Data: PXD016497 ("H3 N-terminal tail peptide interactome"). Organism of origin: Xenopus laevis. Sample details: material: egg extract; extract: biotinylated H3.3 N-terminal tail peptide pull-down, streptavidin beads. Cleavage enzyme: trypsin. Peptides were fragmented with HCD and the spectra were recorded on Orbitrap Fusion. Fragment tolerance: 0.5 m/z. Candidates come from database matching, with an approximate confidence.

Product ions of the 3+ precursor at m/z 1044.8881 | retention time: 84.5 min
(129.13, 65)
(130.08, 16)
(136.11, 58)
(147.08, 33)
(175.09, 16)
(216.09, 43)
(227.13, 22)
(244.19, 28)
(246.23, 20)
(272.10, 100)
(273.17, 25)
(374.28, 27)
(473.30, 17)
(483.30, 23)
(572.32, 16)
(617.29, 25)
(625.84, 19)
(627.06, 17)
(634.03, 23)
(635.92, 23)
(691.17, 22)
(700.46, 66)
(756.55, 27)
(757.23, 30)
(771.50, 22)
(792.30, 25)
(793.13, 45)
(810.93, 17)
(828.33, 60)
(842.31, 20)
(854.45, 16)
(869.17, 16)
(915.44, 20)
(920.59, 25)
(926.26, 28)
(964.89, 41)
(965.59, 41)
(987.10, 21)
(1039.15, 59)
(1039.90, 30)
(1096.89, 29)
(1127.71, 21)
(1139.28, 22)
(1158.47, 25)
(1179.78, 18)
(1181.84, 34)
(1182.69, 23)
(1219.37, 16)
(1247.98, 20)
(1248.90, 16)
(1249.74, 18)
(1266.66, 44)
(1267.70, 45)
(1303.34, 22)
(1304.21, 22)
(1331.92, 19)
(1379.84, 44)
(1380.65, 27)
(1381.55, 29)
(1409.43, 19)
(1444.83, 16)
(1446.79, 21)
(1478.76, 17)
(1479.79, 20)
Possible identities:
1) LQDGDNKAVDTLELAAVLSVDHQQVVGAVK	0.99
Calculated mass: 3131.6463 Da
Matched intensity: 47%
Cleavages seen: 19 of 29
Measured neutral mass: 3131.642 Da
Order not shown by the fragments: L1-Q2, G4-K7, D10-L12, E13-L14, V20-D21, H22-Q23, G27-A28
Labelled peaks: 147.08 y1; 246.23 y2; 374.28 y4; 473.30 y5; 572.32 y6; 700.46 y7; 965.59 y9; 483.30 y9^2; 1179.78 y11; 1266.66 y12; 634.03 y12^2; 1379.84 y13; 1478.76 y14; 810.93 y16^2; 1096.89 y21^2; 1181.84 y23^2; 926.26 y27^3; 964.89 y28^3; 771.50 b7; 842.31 b8; 635.92 b12^2; 757.23 b14^2; 792.30 b15^2; 129.13 y1-H2O; 1249.74 y12-NH3; 828.33 b16^2 or y8; 869.17 y25^3 or b17-NH3^2; 1380.65 y13 13C; 1479.79 y14 13C